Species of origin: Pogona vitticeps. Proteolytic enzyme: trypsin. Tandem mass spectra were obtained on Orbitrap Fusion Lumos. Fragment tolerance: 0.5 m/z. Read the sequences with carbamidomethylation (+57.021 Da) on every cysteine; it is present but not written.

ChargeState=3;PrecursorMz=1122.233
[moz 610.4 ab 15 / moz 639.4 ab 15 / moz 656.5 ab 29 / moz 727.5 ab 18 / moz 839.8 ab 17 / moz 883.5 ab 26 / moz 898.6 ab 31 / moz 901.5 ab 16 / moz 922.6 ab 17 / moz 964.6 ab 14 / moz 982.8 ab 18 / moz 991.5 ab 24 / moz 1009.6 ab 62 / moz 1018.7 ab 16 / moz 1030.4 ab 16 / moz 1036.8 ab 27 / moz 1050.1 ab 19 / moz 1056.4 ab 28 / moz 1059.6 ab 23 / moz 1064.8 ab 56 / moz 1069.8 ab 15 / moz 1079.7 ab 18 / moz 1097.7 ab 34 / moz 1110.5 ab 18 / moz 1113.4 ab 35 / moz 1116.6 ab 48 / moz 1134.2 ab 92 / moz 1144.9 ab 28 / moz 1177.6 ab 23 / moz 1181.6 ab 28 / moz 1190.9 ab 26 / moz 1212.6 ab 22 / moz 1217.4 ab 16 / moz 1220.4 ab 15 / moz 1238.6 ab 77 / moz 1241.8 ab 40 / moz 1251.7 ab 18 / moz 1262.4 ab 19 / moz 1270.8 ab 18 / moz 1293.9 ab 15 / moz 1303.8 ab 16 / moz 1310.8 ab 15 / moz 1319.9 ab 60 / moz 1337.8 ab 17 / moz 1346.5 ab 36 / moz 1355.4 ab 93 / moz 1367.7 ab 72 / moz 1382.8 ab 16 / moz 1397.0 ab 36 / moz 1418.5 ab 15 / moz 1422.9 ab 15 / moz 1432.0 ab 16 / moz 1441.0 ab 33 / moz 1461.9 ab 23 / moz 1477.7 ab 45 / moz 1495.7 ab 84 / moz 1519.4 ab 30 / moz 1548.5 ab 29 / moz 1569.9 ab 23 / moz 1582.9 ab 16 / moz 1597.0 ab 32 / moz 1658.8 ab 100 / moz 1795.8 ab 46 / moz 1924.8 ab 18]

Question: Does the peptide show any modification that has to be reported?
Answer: The answer is no.

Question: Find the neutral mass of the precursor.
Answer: Result 3363.677 Da; calc: (m/z − 1.00728) × 3.

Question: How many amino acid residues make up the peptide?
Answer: It has 31 residues.

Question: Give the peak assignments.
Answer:
  922.6 y8
  1009.6 y9
  1181.6 y11
  1238.6 y12
  1367.7 y13
  1495.7 y14
  1658.8 y15
  1795.8 y16
  898.6 y16 2+
  1924.8 y17
  1036.8 y18 2+
  1241.8 y22 2+
  1319.9 y24 2+
  1355.4 y25 2+
  1461.9 y27 2+
  1519.4 y28 2+
  656.5 b6
  727.5 b7
  883.5 b9
  1097.7 b11
  1293.9 b13
  1441.0 b14
  1569.9 b15
  1303.8 b24 2+
  1310.8 y24-H2O 2+
  639.4 b6-NH3
  1079.7 b11-H2O
  1177.6 b12-NH3
  1422.9 b14-H2O
  1116.6 prec-H2O 3+

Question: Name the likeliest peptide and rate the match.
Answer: AKKDNVAGVTLPVFEHYQEGGDSYELTGLAR (99%)

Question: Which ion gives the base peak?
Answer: m/z 1658.8 = y15; the last 15 residues (YQEGGDSYELTGLAR), charge 1+.

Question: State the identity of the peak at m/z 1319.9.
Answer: The annotation at m/z 1319.9 is y24 2+, which stands for the last 24 residues (GVTLPVFEHYQEGGDSYELTGLAR), charge 2+.

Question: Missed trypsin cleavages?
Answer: The missed-cleavage count is 2, with no cut after K2 and K3.

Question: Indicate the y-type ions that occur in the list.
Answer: y8, y9, y11, y12, y13, y14, y15, y16, y17, y18, y22, y24, y25, y27 and y28.